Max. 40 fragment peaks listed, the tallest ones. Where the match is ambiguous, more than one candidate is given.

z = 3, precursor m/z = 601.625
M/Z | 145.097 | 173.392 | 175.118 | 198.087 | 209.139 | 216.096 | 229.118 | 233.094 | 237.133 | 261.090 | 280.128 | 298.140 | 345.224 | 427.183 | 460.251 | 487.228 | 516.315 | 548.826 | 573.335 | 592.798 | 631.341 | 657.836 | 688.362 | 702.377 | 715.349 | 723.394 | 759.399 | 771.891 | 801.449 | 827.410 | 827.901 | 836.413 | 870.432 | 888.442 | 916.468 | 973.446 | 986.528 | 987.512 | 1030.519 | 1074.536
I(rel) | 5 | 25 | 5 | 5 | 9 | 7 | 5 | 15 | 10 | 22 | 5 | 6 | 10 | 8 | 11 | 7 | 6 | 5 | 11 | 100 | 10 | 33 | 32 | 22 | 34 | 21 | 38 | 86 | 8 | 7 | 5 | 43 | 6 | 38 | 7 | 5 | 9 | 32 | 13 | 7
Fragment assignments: {"y1": 175.118, "y4": 516.315, "y5": 631.341, "y11^2": 657.836, "y12^2": 715.349, "y13^2": 771.891, "y14^2": 836.413, "b2": 261.090, "y14-H2O^2": 827.410, "y14-NH3^2": 827.901, "a2": 233.094}
Top candidate: MEIDSRPN(+0.98)EVDIVER (prob. 90%)
Mods: deamidation on N8; Elemental formula: C74H123N21O29S; Backbone bonds with an ion: 7 of 14; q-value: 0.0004; Organism: Ferrimicrobium acidiphilum; Order not fixed by the main ion series: S5-V10, I12-E14

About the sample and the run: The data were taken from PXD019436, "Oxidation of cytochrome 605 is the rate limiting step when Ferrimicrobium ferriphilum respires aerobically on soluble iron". The biological material was derived from Ferrimicrobium acidiphilum DSM 19497. Sample conditions: run type: fraction series; strain: DSM 19497; material: cells; fraction: basic reverse phase fraction 03. The proteins had been digested by trypsin. The fragmentation method was HCD, and the measurements were made on Orbitrap Fusion.